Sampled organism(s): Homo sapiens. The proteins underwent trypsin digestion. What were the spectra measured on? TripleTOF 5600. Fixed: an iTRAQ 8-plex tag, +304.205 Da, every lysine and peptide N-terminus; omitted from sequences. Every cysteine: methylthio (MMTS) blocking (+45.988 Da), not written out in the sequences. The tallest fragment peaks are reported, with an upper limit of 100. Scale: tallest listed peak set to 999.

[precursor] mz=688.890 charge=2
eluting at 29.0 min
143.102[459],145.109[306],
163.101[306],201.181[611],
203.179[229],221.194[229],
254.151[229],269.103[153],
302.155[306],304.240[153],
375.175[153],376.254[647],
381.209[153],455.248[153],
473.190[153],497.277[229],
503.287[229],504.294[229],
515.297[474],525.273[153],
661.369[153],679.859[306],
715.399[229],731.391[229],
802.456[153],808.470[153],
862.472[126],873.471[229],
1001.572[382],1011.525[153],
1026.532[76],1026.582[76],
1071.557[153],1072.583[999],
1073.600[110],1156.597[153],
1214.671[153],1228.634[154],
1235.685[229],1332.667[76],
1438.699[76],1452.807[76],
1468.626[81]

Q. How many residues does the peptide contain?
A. Length: 11 residues.

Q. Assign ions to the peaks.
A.
ion	m/z
internal PVG	254.151
b1	376.254
y5-H2O	497.277
y5	515.297
y7	715.399
b5-H2O	731.391
y8	802.456
y9	873.471

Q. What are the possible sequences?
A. AQASSIPVGSR
Probability: 99%

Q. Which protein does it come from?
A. Tubulin-folding cofactor B (TBCB, Q99426), residues 154 to 164.

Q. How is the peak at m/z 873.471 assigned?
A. m/z 873.471 = y9; the last 9 residues (ASSIPVGSR), charge 1+.